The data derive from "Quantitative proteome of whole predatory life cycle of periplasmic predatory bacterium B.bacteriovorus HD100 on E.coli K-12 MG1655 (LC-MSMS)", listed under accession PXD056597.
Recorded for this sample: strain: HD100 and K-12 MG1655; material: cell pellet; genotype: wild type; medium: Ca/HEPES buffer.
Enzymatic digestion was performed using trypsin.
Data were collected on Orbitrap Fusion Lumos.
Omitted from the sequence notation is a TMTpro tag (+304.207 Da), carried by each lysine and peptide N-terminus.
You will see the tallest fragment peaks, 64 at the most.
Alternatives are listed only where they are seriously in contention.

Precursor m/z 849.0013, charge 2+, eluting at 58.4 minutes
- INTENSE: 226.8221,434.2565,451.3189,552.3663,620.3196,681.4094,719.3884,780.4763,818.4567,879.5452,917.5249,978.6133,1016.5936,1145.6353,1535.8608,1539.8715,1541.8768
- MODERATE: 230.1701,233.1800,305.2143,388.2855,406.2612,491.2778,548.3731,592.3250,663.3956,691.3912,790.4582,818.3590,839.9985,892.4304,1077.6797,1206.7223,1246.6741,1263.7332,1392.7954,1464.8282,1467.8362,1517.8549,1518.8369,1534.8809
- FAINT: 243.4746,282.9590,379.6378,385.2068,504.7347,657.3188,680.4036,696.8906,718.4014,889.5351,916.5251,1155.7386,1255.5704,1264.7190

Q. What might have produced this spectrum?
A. {"EGEVVVVETK": "secure"}

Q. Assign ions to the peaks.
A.
mz,ion
451.3189,y1
552.3663,y2
681.4094,y3
780.4763,y4
879.5452,y5
978.6133,y6
1077.6797,y7
1206.7223,y8
434.2565,b1
491.2778,b2
620.3196,b3
719.3884,b4
818.4567,b5
917.5249,b6
1016.5936,b7
1145.6353,b8
1246.6741,b9
663.3956,y3-H2O
406.2612,a1
592.3250,a3
691.3912,a4
790.4582,a5
889.5351,a6
839.9985,precursor-H2O^2
385.2068,int. GEVV
305.2143,intact tag

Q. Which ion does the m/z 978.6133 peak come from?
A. Ion y6 is the peak at m/z 978.6133: the last 6 residues (VVVETK), charge 1+.